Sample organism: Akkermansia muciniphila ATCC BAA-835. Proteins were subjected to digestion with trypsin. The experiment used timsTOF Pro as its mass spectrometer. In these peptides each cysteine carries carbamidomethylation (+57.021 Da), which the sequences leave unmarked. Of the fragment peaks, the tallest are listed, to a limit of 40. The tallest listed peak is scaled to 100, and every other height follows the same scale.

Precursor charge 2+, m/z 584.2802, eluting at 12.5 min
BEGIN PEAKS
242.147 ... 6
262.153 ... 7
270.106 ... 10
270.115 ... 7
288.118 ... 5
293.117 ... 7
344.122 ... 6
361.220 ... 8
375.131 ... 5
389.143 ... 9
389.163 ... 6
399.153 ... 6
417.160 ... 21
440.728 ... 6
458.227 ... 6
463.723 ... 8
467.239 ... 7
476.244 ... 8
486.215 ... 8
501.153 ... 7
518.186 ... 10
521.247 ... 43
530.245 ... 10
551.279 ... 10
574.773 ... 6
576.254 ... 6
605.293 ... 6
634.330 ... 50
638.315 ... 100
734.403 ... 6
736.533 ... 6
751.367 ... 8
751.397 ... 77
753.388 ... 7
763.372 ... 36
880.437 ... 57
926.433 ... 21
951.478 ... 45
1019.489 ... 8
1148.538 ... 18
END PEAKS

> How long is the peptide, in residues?
Residues: 11.

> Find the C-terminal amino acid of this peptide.
It is lysine (K).

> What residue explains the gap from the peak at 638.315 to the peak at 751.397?
The gap is 113.082, which matches leucine or isoleucine (L/I), residue mass 113.084.

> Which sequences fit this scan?
DTAELSSSMVK
Chance of being right: 99%

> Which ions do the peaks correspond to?
b3-H2O+ (270.106) | b3+ (288.118) | a4+ (389.163) | b4-H2O+ (399.153) | b4+ (417.160) | y8++ (440.728) | y9-H2O++ (467.239) | y9++ (476.244) | b5+ (530.245) | y5+ (551.279) | y6+ (638.315) | y7+ (751.397) | y8+ (880.437) | y9+ (951.478)